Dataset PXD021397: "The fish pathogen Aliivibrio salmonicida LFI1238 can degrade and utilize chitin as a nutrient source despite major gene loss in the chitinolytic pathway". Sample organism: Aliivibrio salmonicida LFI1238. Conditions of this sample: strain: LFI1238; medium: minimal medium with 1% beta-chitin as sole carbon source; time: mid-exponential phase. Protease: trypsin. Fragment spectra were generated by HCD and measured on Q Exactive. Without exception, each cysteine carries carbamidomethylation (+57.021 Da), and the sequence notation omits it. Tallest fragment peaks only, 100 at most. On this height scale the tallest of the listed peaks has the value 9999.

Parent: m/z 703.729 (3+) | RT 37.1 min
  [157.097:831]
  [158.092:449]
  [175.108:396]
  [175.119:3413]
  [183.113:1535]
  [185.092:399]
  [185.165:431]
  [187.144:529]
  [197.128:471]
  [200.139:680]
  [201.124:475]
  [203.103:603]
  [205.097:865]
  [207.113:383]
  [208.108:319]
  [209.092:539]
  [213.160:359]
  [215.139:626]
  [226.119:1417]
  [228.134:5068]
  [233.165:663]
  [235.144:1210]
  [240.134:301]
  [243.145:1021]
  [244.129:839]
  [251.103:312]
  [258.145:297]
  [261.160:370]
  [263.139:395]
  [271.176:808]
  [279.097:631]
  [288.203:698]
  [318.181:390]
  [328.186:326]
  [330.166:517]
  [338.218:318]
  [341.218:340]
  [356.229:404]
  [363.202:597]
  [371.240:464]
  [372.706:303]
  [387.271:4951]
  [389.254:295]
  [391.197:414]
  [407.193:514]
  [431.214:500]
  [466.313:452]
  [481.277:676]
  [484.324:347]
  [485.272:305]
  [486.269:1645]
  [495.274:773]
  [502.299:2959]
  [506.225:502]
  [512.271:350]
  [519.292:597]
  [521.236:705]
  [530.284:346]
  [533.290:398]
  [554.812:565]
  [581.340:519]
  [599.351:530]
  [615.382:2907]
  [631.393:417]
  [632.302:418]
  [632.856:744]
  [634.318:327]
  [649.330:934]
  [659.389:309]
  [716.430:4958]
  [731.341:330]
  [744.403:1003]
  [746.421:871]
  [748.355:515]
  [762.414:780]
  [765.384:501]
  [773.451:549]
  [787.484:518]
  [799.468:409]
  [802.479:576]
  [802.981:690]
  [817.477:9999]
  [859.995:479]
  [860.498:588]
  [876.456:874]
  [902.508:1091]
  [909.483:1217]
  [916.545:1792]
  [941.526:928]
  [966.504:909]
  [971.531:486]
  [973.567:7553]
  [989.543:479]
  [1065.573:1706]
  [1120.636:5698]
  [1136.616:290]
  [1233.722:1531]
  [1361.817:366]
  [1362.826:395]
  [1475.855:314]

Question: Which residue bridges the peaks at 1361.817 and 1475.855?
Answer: The observed gap, 114.038, agrees with the residue mass of asparagine (N), 114.043.

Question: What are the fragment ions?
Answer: y1 (175.12); y2 (288.20); y3 (387.27); y4 (502.30); y5 (615.38); y6 (716.43); y7 (817.48); y8 (916.55); y9 (973.57); y10 (1120.64); y11 (1233.72); y12 (1361.82); y13 (1475.86); y14 2+ (802.48); y15 2+ (860.00); y16 2+ (941.53); b3 (228.13); b4 (391.20); b5 (506.23); b6 (634.32); b7 (748.36); b8 (876.46); b9 (989.54); b9 2+ (495.27); b10 (1136.62); y1-NH3 (158.09); y2-NH3 (271.18); y4-NH3 (485.27); y7-H2O (799.47); b7-NH3 (731.34); b9-H2O (971.53); b9-H2O 2+ (486.27); a3 (200.14); a4 (363.20); int(GV) (157.10); int(TT-CO) (175.11); int(VT-H2O) (183.11); int(TT-H2O) (185.09); int(VI-CO) (185.17); int(TL-CO) (187.14); int(TL-H2O) (197.13); int(VT) (201.12); int(TT) (203.10); int(FG) (205.10); int(VI) (213.16); int(TL) (215.14); int(LF-CO) (233.17); int(VY-CO) (235.14); int(GVT-H2O) (240.13); int(KN) (243.15); int(DK) (244.13); int(YD-CO) (251.10); int(GVT) (258.15); int(LF) (261.16); int(VY) (263.14); int(YD) (279.10); int(LFG) (318.18); int(LDV) (328.19); int(TLD) (330.17); int(NKL) (356.23); int(KNK) (371.24); int(KLF) (389.25); int(YDK) (407.19); int(TTLD) (431.21); int(KNKL) (484.32); int(YDKN) (521.24); y14 2+ M+1 (802.98); y15 2+ M+1 (860.50); y12 M+1 (1362.83)

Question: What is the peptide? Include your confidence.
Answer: AGVYDKNKLFGVTTLDVIR
Probability: 99%